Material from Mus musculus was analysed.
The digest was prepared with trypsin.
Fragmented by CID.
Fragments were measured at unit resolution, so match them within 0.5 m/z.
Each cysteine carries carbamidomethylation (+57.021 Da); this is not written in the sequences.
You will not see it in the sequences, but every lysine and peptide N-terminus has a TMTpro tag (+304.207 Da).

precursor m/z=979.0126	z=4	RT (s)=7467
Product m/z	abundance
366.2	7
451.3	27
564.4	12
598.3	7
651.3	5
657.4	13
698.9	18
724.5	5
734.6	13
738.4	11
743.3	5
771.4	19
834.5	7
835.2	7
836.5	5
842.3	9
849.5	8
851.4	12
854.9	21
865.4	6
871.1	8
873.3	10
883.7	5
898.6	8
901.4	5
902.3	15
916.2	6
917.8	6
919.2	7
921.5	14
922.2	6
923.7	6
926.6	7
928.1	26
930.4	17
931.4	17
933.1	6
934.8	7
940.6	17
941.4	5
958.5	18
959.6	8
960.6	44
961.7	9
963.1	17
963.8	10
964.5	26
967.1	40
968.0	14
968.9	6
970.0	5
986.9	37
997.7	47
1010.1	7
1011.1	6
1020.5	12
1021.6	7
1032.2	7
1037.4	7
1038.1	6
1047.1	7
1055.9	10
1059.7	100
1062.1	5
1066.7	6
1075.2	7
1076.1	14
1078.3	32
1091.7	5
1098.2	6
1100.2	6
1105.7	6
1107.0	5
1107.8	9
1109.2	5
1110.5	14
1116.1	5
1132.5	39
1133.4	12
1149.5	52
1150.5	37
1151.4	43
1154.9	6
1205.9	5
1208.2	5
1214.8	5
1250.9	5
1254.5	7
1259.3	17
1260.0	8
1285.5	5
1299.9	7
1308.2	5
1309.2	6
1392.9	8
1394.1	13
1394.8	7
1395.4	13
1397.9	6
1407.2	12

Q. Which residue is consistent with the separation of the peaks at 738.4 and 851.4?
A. Spacing 113.0 -> leucine or isoleucine (L/I), residue mass 113.1.

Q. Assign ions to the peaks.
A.
m/z 451.3: y(1) +K
m/z 564.4: y(2) +I
m/z 651.3: y(3) +S
m/z 738.4: y(4) +S
m/z 851.4: y(5) +I
m/z 1132.5: y(8) +PLA
m/z 698.9: y(10)++ +PS[+79.9663]
m/z 734.6: y(11)++ +A
m/z 898.6: y(14)++ +LSQ
m/z 997.7: y(16)++ +PT
m/z 1047.1: y(17)++ +V
m/z 1020.5: b(7)
m/z 1149.5: b(8) +E
m/z 960.6: b(16)++
m/z 1059.7: b(18)++ +PT
m/z 1116.1: b(19)++ +L
m/z 1259.3: b(22)++ +SQA
m/z 849.5: y(14)-H3PO4++
m/z 921.5: a(6)
m/z 1021.6: b(7) iso1
m/z 1133.4: y(8) iso1
m/z 1150.5: b(8) iso1

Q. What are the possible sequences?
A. SEAEDLAEPLSSTEGVPTLSQAPS[+79.9663]PLAISSIK
Confidence in the match: probable, 95%

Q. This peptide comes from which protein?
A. Nuclear factor related to kappa-B-binding protein (Nfrkb, Q6PIJ4), residues 328 to 359.